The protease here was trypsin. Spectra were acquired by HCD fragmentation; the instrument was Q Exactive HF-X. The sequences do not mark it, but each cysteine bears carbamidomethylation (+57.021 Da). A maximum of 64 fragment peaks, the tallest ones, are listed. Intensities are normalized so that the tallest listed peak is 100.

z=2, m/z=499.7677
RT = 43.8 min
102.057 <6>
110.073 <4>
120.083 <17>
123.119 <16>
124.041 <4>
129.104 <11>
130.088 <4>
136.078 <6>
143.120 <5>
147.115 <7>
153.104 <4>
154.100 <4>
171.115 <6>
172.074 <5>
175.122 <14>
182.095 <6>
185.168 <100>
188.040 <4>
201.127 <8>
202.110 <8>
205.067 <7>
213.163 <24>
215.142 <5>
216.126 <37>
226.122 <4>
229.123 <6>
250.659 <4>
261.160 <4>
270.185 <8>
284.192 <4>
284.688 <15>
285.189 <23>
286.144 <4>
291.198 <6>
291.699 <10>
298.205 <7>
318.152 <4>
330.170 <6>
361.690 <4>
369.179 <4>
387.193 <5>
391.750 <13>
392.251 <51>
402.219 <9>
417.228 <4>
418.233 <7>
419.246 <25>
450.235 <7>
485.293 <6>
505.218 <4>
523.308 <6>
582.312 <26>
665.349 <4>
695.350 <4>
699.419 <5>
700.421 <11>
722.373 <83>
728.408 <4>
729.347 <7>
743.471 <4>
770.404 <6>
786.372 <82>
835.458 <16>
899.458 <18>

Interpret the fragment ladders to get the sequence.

The neutral mass calculated from the precursor m/z 499.7677 and charge 2+ is 997.521 Da.

Series: y; read from: C-terminus; start: water plus a proton (19.018):
y1 175.122: +156.104 = R
y3 419.246: +244.124 = a gap, perhaps F + P, or L/I + M
y4 582.312: +163.066 = Y
y5 729.347: +147.035 = M(+15.99)
y6 786.372: +57.025 = G
y7 899.458: +113.086 = L/I
From the last y ion to the intact peptide (MH+): 99.07 = V

b-ion ladder, read starting at the N-terminus, from a single proton (1.007):
b2 213.163: +212.156 = a gap, perhaps L/I + V
b3 270.185: +57.022 = G

Result: VLGM(+15.99)Y[244.124 Da]R, incomplete where a mass is shown. Each L may be isoleucine.

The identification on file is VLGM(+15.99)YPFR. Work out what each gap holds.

244.124 Da is PF, whose residues add up to 244.121.
Total: 997.506 Da calculated, 997.521 Da from the precursor.

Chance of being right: 0.99
Ion assignments: 175.122 -> y1, 419.246 -> y3, 582.312 -> y4, 729.347 -> y5, 786.372 -> y6, 899.458 -> y7, 450.235 -> y7++, 213.163 -> b2, 270.185 -> b3, 402.219 -> y3-NH3, 665.349 -> y5-CH4SO, 722.373 -> y6-CH4SO, 835.458 -> y7-CH4SO, 418.233 -> y7-CH4SO++, 185.168 -> a2, 143.120 -> int. LG-CO, 171.115 -> int. LG, 205.067 -> int. GM(+15.99), 318.152 -> int. LGM(+15.99), 120.083 -> imm(F), 136.078 -> imm(Y)